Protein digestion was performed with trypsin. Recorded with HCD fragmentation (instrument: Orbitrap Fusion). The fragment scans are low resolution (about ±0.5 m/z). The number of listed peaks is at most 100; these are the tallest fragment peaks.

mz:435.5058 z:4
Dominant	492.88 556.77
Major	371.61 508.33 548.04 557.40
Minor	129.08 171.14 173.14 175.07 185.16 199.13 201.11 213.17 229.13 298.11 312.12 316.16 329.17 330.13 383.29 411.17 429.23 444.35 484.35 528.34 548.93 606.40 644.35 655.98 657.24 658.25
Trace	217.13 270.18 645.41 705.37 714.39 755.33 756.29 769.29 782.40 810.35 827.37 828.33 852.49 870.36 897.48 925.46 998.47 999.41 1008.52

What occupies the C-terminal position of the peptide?
The residue is lysine (K).

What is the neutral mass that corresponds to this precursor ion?
Taking the proton mass 1.00728 off the m/z and then multiplying by 4 gives 1737.994 Da.

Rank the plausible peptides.
LDTVVVPTNRPMIRK [almost certain, 99%]

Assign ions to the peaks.
129.08 = y1-H2O, 201.11 = a2, 229.13 = b2, 312.12 = b3-H2O, 371.61 = y9^3+, 411.17 = b4-H2O, 429.23 = b4, 508.33 = y8^2+, 528.34 = b5, 548.04 = y9-H2O^2+ or b10^2+, 556.77 = y9^2+, 606.40 = y10^2+, 644.35 = y5, 645.41 = y5 13C, 655.98 = y11^2+, 897.48 = y7-NH3, 998.47 = y8-NH3, 999.41 = y8-NH3 13C

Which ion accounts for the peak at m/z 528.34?
That peak, m/z 528.34, is b5: the first 5 residues (LDTVV), charge 1+.

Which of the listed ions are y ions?
y5, y8, y9, y10 and y11.

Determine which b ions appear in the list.
b2, b4 and b5.